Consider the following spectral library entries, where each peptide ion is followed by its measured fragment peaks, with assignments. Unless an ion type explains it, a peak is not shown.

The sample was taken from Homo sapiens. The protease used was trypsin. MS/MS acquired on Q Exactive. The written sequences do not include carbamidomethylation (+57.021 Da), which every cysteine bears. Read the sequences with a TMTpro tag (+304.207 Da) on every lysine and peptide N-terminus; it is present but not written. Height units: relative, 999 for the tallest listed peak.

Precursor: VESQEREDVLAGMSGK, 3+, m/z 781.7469
533.321|999 b2
1066.616|923 y8
595.369|861 y3
854.464|699 y6
451.321|642 y1
404.279|641 b1
877.450|570 b5
508.337|569 y2
783.433|511 y5
967.549|434 y7
639.312|365 b8²⁺
726.407|217 y4
Certainty: good, 90%

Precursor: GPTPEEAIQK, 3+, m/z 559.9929
579.376|999 y2
986.508|797 b7
451.321|682 y1
356.145|550 internal PEE
915.471|365 b6
786.430|307 b5
542.323|259 b3-H2O
692.461|244 y3
532.340|141 a3
958.511|102 a7
305.214|99 cleaved tag
362.235|88 b1
763.499|62 y4
Certainty: firm, 99%

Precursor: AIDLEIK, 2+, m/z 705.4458
451.319|999 y1
604.361|521 b3
846.489|450 b5
564.403|394 y2
376.248|298 b1
806.529|278 y4
693.444|171 y3
717.441|167 b4
489.335|111 b2
Certainty: firm, 99%

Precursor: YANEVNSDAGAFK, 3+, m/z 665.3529
782.398|999 b4
598.386|884 y2
881.466|746 b5
451.318|565 y1
726.444|521 y4
653.355|246 b3
669.423|181 y3
797.480|171 y5
995.510|168 b6
468.276|142 b1
539.313|124 b2
317.108|111 internal NSD
912.507|94 y6
754.402|56 a4
299.099|52 internal NSD-H2O
305.215|35 cleaved tag
331.124|28 internal SDAG
625.360|23 a3
416.176|21 internal VNSD
Certainty: firm, 99%